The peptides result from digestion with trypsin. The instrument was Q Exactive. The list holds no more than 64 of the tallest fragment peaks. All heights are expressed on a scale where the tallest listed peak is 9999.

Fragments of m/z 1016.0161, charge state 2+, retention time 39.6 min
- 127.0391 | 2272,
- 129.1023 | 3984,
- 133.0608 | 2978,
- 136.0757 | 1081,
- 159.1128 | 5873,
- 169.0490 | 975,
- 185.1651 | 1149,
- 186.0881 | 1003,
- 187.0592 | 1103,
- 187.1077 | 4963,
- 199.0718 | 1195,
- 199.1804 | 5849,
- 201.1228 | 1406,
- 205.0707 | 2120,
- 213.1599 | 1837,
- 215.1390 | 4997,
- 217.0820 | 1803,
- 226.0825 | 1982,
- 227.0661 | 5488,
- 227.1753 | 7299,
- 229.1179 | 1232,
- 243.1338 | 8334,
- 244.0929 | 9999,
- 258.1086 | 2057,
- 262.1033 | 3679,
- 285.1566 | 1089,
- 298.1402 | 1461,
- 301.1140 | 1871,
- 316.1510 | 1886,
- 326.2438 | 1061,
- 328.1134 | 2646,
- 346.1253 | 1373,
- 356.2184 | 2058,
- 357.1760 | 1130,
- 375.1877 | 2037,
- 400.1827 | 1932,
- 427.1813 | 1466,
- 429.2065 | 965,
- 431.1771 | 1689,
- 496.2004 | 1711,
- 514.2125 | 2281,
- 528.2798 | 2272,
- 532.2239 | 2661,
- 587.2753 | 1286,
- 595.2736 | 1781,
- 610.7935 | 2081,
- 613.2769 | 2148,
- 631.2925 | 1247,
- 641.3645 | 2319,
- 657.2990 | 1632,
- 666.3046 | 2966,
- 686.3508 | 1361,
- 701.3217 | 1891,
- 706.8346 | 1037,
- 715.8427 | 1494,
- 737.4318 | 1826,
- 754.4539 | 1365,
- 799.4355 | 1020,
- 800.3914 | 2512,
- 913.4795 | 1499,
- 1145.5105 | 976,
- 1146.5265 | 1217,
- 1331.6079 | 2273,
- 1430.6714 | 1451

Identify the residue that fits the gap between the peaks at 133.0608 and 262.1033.
The difference is 129.0425, which corresponds to glutamate (E), residue mass 129.0426.

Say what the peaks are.
  133.0608 y1
  159.1128 a2
  187.1077 b2
  244.0929 y2-H2O
  262.1033 y2
  285.1566 int(GQV)
  298.1402 b3-H2O
  301.1140 int(DGQ)
  316.1510 b3
  326.2438 int(VIL)
  328.1134 int(EDT-H2O)
  346.1253 int(EDT)
  356.2184 int(LLE)
  357.1760 y3-H2O
  375.1877 y3
  400.1827 int(DGQV)
  429.2065 int(KDGQ)
  431.1771 b4
  514.2125 b5-H2O
  532.2239 b5
  613.2769 b6-H2O
  631.2925 b6
  657.2990 b13-H2O²⁺
  666.3046 b13²⁺
  706.8346 b14-H2O²⁺
  715.8427 b14²⁺
  1146.5265 b11
  1331.6079 b13
  1430.6714 b14

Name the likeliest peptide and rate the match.
SVEDTVNSAKDGQVILLEN
Estimated probability: 0.99

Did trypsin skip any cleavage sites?
1 skipped, after K10.

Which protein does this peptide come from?
Phosphoglycerate kinase (AA0117_g309, A0A177DQW9, Alternaria alternata), residues 103 to 121.

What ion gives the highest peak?
At m/z 244.0929 the ion is y2-H2O, which denotes the last 2 residues (EN), charge 1+ after loss of water.